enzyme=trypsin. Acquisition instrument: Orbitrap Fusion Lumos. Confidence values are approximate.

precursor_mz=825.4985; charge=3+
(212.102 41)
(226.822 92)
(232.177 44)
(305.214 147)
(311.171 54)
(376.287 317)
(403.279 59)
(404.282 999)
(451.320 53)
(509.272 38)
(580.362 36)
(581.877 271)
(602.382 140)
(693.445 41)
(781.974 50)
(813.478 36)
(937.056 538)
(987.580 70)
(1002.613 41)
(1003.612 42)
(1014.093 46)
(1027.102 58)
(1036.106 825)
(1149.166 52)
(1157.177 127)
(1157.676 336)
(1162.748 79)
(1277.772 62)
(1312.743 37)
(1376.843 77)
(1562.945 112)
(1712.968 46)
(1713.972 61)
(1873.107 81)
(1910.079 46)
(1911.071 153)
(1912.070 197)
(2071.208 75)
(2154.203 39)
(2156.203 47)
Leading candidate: (tmtpro)-VPTPNVSVVDLTVRLEK(tmtpro), secure, 99%
Chemical formula: C99[13C]14H194N24[15N]4O32 | Precursor mass error: -1.1 ppm | Intensity explained: 75% | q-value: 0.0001 | Order taken from the database: P4-N5, S7-V8, L11-R14
Labelled peaks:
(212.102 41) PN internal
(226.822 92) ?
(232.177 44) ?
(305.214 147) whole tag
(311.171 54) PNV internal
(376.287 317) a1
(403.279 59) ?
(404.282 999) b1
(451.320 53) y1
(509.272 38) PTPNV internal
(580.362 36) y2
(581.877 271) y7++
(602.382 140) b3
(693.445 41) y3
(781.974 50) y11++
(813.478 36) b5
(937.056 538) y14++
(987.580 70) y15++
(1002.613 41) ?
(1003.612 42) ?
(1014.093 46) ?
(1027.102 58) y16-H2O++
(1036.106 825) y16++
(1149.166 52) ?
(1157.177 127) ?
(1157.676 336) ?
(1162.748 79) y7
(1277.772 62) y8
(1312.743 37) b10
(1376.843 77) y9
(1562.945 112) y11
(1712.968 46) ?
(1713.972 61) ?
(1873.107 81) y14
(1910.079 46) ?
(1911.071 153) ?
(1912.070 197) ?
(2071.208 75) y16
(2154.203 39) ?
(2156.203 47) ?